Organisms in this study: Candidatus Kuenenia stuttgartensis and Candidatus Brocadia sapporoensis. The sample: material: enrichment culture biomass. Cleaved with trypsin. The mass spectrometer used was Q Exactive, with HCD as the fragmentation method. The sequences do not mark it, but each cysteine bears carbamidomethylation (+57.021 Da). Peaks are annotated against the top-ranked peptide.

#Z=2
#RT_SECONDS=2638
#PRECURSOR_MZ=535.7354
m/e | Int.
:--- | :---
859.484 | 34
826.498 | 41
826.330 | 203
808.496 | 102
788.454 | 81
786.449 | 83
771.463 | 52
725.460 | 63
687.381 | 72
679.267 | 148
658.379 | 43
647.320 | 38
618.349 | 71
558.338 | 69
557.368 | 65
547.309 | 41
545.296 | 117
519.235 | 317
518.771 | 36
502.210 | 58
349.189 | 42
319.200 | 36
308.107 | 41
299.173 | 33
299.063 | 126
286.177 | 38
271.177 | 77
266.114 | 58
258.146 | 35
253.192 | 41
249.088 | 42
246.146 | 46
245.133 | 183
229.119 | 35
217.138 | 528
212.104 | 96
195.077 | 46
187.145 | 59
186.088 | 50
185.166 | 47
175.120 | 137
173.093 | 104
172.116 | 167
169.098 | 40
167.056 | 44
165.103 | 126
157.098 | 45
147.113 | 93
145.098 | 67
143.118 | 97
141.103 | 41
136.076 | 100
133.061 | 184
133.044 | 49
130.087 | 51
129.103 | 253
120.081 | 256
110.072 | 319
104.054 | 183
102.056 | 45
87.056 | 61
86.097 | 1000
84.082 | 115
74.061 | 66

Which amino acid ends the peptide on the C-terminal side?
Arginine (R)

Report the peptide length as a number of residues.
Residue count: 8.

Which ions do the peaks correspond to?
y1 +R (175.120); y4 +PSC (519.235); y5 +C (679.267); y6 +F (826.330); b2 +ML (245.133); y4-NH3 (502.210); a2 (217.138); internal FC (308.107); imm(L/I) (86.097); imm(M) (104.054); imm(F) (120.081); imm(C(cam)) (133.044)

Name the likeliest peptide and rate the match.
* MLFCPSCR (99%)

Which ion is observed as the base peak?
m/z 86.097: imm(L/I), the immonium ion of leucine or isoleucine.

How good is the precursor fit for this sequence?
Theory gives m/z 535.7326; the error is then +5.2 ppm.

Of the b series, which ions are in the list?
b2.